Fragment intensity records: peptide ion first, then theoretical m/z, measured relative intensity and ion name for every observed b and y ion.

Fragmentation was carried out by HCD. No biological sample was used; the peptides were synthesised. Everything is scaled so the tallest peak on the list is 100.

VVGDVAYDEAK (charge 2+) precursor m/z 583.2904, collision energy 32
147.113[2] (y1) / 199.144[30] (b2) / 218.150[5] (y2) / 256.166[3] (b3) / 347.193[7] (y3)
371.193[10] (b4) / 462.219[9] (y4) / 625.283[14] (y5) / 696.320[25] (y6) / 795.388[16] (y7)
910.415[7] (y8) / 967.437[100] (y9) / 1066.505[12] (y10)

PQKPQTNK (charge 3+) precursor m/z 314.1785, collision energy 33
147.113[24] (y1) / 226.119[100] (b2) / 261.156[16] (y2) / 294.161[7] (y5(2+)) / 354.214[10] (b3)
362.203[31] (y3) / 490.262[6] (y4) / 587.315[48] (y5)

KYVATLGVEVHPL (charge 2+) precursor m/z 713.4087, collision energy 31
132.102[10] (y1) / 229.155[100] (y2) / 292.166[13] (b2) / 366.214[24] (y3) / 391.234[11] (b3)
462.271[6] (b4) / 594.325[10] (y5) / 599.335[19] (b11(2+)) / 676.403[11] (b6) / 733.424[8] (b7)
750.414[25] (y7) / 832.493[6] (b8) / 863.499[11] (y8) / 961.535[16] (b9) / 964.546[14] (y9)
1035.583[25] (y10) / 1060.604[22] (b10) / 1134.652[29] (y11) / 1197.663[33] (b11) / 1297.715[11] (y12)

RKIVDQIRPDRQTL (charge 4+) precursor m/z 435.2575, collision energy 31
132.102[16] (y1) / 233.150[5] (y2) / 249.182[19] (b4(2+)) / 285.203[5] (b2) / 306.695[57] (b5(2+))
337.214[7] (b8(3+)) / 365.198[3] (y6(2+)) / 398.287[30] (b3) / 407.907[7] (b10(3+)) / 427.266[5] (b7(2+))
443.249[14] (y7(2+)) / 459.941[10] (b11(3+)) / 497.356[9] (b4) / 499.791[39] (y8(2+)) / 502.627[6] (b12(3+))
517.309[9] (y4) / 536.309[12] (b13(3+)) / 563.820[100] (y9(2+)) / 612.383[5] (b5) / 621.333[67] (y10(2+))
670.868[7] (y11(2+)) / 689.407[6] (b11(2+)) / 729.389[12] (y6)

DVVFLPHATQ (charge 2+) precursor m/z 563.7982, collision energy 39
147.076[13] (y1) / 215.103[100] (b2) / 248.124[3] (y2) / 314.171[27] (b3) / 319.161[4] (y3)
456.220[27] (y4) / 461.239[3] (b4) / 553.273[85] (y5) / 666.357[16] (y6) / 813.425[8] (y7)
912.494[4] (y8)

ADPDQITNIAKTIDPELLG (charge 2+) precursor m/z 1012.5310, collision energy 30
189.123[28] (y2) / 302.207[19] (y3) / 527.210[66] (b5) / 528.303[76] (y5) / 640.294[100] (b6)
643.330[8] (y6) / 741.341[19] (b7) / 756.414[24] (y7) / 855.384[22] (b8) / 857.461[42] (y8)
861.931[18] (b16(2+)) / 918.473[17] (b17(2+)) / 919.499[11] (y17(2+)) / 968.468[47] (b9) / 985.556[23] (y9)
1039.505[11] (b10) / 1056.594[36] (y10) / 1169.678[11] (y11) / 1268.648[21] (b12) / 1283.721[16] (y12)
1381.732[18] (b13) / 1384.768[38] (y13) / 1496.759[71] (b14)

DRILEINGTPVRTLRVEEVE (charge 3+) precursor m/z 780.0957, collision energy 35
148.060[100] (y1) / 247.129[33] (y2) / 272.135[67] (b2) / 627.346[100] (b5) / 740.430[33] (b6)
799.928[33] (y14(2+)) / 856.471[100] (y15(2+)) / 920.992[67] (y16(2+)) / 974.515[33] (y8) / 977.534[100] (y17(2+))
1012.542[33] (b9) / 1034.076[67] (y18(2+))

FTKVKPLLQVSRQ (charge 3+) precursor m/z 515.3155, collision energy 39
147.076[25] (y1) / 245.143[1] (y4(2+)) / 249.123[14] (b2) / 303.178[6] (y2) / 351.221[3] (b6(2+))
377.218[7] (b3) / 390.210[49] (y3) / 407.763[1] (b7(2+)) / 464.305[2] (b8(2+)) / 470.782[19] (y8(2+))
476.287[19] (b4) / 489.278[84] (y4) / 534.830[16] (y9(2+)) / 584.364[5] (y10(2+)) / 604.382[3] (b5)
617.337[68] (y5) / 648.411[7] (y11(2+)) / 698.935[4] (y12(2+)) / 699.435[3] (b12(2+)) / 730.421[45] (y6)
814.519[4] (b7) / 843.505[14] (y7) / 927.603[2] (b8) / 940.557[100] (y8) / 1068.652[14] (y9)
1167.721[6] (y10)

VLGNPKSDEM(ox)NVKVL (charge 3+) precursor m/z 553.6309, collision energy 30
132.102[10] (y1) / 213.160[38] (b2) / 231.170[10] (y2) / 270.181[4] (b3) / 359.265[19] (y3)
360.210[2] (y6(2+)) / 384.224[4] (b4) / 406.219[2] (b8(2+)) / 458.334[4] (y4) / 572.377[4] (y5)
589.808[1] (y10(2+)) / 601.280[5] (b11(2+)) / 638.334[46] (y11(2+)) / 695.356[4] (y12(2+)) / 714.861[17] (b13(2+))
719.412[3] (y6) / 723.867[100] (y13(2+)) / 764.395[4] (b14(2+)) / 780.409[38] (y14(2+)) / 811.431[2] (b8)
848.455[3] (y7) / 940.473[3] (b9) / 963.482[5] (y8) / 1050.514[8] (y9) / 1201.552[4] (b11)
1275.661[2] (y11) / 1300.620[2] (b12)